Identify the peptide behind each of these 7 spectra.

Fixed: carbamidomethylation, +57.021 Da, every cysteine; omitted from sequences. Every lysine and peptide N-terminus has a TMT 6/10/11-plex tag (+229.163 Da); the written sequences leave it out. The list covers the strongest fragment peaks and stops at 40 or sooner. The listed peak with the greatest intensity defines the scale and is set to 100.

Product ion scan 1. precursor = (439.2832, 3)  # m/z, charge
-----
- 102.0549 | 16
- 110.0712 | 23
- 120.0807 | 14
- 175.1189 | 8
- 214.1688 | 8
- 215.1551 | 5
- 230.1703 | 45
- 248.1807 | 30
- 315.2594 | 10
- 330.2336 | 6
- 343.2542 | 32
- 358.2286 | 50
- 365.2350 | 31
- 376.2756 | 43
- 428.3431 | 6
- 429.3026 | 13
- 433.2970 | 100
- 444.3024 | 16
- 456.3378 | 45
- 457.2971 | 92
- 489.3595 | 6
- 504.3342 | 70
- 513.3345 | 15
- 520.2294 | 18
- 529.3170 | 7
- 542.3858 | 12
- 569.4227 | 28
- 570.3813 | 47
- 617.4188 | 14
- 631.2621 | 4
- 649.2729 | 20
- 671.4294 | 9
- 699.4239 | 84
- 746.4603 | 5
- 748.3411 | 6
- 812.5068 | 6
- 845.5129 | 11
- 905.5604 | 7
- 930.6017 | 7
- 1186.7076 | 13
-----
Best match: QVIELAGK
Probability: 99%
Precursor neutral mass: 1314.828 Da | Residues the ladder does not order: none
What each peak is:
imm(E) 102.0549
intact tag 230.1703
a1 330.2336
b1 358.2286
y1 376.2756
a2 429.3026
y2 433.2970
b2 457.2971
y3 504.3342
a3 542.3858
b3 570.3813
y4 617.4188
a4 671.4294
b4 699.4239
y5 746.4603
b5 812.5068

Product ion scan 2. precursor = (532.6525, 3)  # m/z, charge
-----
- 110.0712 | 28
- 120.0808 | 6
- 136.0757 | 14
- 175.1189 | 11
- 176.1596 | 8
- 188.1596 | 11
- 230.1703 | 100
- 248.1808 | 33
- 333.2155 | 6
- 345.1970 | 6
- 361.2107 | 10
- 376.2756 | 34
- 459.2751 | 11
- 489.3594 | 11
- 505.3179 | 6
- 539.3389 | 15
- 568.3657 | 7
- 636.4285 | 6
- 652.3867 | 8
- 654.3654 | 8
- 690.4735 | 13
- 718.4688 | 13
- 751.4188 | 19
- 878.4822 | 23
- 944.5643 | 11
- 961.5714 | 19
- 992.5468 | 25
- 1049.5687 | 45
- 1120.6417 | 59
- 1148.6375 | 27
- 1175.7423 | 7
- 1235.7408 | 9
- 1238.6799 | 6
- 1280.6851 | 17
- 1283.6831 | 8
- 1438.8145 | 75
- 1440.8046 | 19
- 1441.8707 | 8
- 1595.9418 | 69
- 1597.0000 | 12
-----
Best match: MKPEFEK
Probability: 99%
Precursor neutral mass: 1594.936 Da | Residues the ladder does not order: P3-E4
What each peak is:
imm(F) 120.0808
intact tag 230.1703
a1 333.2155
b1 361.2107
y1 376.2756
y2 505.3179
y3 652.3867
a2 690.4735
b2 718.4688
y5 878.4822
b4 944.5643
y6 1235.7408
precursor 1595.9418

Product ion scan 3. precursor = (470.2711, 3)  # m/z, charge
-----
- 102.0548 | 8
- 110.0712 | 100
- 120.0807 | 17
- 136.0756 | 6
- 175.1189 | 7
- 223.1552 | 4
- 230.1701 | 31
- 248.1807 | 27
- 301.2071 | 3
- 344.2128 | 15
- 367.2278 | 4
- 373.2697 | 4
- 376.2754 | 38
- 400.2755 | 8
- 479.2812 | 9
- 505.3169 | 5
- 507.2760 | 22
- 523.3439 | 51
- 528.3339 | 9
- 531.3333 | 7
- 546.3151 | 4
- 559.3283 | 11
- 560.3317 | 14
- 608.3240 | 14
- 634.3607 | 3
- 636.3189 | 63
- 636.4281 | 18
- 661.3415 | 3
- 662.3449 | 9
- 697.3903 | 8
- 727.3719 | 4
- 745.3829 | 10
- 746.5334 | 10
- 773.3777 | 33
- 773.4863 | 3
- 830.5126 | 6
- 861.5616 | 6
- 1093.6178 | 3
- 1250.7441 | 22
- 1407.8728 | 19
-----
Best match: NYEHLFK
Probability: 99%
Precursor neutral mass: 1407.791 Da | Residues the ladder does not order: none
What each peak is:
imm(E) 102.0548
imm(H) 110.0712
imm(F) 120.0807
imm(Y) 136.0756
intact tag 230.1701
b1 344.2128
y1 376.2754
a2 479.2812
b2 507.2760
y2 523.3439
a3 608.3240
b3 636.3189
y3 636.4281
a4 745.3829
b4 773.3777
y4 773.4863

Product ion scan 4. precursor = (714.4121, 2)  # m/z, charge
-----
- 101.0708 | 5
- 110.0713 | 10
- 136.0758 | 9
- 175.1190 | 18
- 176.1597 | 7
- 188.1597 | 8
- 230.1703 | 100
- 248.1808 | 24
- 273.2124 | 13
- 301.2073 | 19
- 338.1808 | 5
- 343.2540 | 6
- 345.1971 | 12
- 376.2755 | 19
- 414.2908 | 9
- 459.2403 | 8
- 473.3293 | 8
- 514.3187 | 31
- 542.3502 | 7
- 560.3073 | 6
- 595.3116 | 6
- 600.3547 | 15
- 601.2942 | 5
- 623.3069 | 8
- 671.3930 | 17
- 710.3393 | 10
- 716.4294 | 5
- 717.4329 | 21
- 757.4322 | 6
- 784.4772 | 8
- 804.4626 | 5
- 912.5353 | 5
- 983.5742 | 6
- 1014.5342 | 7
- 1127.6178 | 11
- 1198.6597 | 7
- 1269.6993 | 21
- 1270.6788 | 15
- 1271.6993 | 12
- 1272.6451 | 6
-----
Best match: ALQELQAAQAR
Probability: 99%
Precursor neutral mass: 1426.810 Da | Residues the ladder does not order: A8-A10
What each peak is:
imm(Q) 101.0708
y1 175.1190
intact tag 230.1703
a1 273.2124
b1 301.2073
b2 414.2908
b3 542.3502
b4 671.3930
y7 757.4322
b5 784.4772
b6 912.5353
b7 983.5742
y9 1014.5342
y10 1127.6178

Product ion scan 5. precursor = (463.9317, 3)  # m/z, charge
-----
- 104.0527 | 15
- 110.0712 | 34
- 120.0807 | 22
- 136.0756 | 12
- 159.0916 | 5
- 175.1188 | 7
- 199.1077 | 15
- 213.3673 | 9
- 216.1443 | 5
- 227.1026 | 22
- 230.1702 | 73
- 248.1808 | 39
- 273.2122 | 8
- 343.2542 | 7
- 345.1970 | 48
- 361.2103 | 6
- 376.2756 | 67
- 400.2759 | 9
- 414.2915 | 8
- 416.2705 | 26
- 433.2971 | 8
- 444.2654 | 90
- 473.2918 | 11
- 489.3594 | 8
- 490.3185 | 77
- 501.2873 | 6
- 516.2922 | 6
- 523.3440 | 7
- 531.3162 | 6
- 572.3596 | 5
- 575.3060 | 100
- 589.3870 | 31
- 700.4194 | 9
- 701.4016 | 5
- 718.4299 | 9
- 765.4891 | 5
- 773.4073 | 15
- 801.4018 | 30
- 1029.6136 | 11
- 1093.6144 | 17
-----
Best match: DVMPEVNK
Probability: 99%
Precursor neutral mass: 1388.773 Da | Residues the ladder does not order: none
What each peak is:
imm(M) 104.0527
internal-PE-CO 199.1077
internal-PE 227.1026
intact tag 230.1702
b1 345.1970
y1 376.2756
a2 416.2705
b2 444.2654
y2-NH3 473.2918
y2 490.3185
y3-NH3 572.3596
b3 575.3060
y3 589.3870
y4-H2O 700.4194
y4-NH3 701.4016
y4 718.4299
a5 773.4073
b5 801.4018

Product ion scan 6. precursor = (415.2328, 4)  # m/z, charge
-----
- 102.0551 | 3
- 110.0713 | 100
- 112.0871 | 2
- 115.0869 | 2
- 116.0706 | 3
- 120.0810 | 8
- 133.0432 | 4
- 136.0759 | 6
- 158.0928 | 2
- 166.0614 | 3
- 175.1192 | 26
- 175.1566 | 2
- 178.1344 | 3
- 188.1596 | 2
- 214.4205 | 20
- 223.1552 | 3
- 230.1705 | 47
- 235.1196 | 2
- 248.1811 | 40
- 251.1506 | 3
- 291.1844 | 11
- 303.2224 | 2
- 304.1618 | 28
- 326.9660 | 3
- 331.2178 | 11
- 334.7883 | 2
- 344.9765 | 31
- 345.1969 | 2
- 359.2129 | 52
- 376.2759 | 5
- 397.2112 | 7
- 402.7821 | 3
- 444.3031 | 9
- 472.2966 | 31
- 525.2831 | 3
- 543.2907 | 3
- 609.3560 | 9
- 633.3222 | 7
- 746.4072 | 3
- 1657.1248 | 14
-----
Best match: EIHLCKDER
Probability: 99%
Precursor neutral mass: 1656.902 Da | Residues the ladder does not order: L4-D7
What each peak is:
imm(E) 102.0551
imm(H) 110.0713
imm(R-NH3) 112.0871
imm(C(cam)) 133.0432
y1-NH3 158.0928
y1 175.1192
internal-IH-CO 223.1552
intact tag 230.1705
internal-IH 251.1506
y2 304.1618
a1 331.2178
b1 359.2129
a2 444.3031
b2 472.2966
y6^2+ 525.2831
b3 609.3560
internal-CKD 633.3222
internal-LCKD 746.4072

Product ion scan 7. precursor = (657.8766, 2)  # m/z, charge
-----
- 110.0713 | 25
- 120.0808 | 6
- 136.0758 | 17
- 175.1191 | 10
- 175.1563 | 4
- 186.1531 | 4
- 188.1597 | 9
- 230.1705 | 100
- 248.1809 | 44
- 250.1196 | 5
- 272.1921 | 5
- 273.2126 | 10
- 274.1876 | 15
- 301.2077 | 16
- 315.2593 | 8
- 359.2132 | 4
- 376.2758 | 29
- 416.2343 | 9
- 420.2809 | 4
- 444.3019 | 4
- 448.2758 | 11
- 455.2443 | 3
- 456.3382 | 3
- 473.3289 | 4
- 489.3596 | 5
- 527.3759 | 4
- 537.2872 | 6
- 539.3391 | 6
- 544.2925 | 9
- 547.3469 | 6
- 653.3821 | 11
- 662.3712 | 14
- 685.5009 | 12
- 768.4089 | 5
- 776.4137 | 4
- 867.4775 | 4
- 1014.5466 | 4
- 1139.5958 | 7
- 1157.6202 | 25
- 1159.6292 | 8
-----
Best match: AFVDNYK
Probability: 99%
Precursor neutral mass: 1313.739 Da | Residues the ladder does not order: none
What each peak is:
imm(F) 120.0808
imm(Y) 136.0758
intact tag 230.1705
a1 273.2126
b1 301.2077
y1 376.2758
a2 420.2809
b2 448.2758
y2 539.3391
b3 547.3469
y3 653.3821
b4 662.3712
y4 768.4089
b5 776.4137
y5 867.4775
y6 1014.5466

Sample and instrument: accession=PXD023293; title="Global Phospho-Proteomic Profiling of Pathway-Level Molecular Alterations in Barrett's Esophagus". The sample was obtained from Homo sapiens. Enzyme used for proteolysis: trypsin. Analysis was carried out on Q Exactive HF-X. Note that fragments of known charge are reported as if singly charged.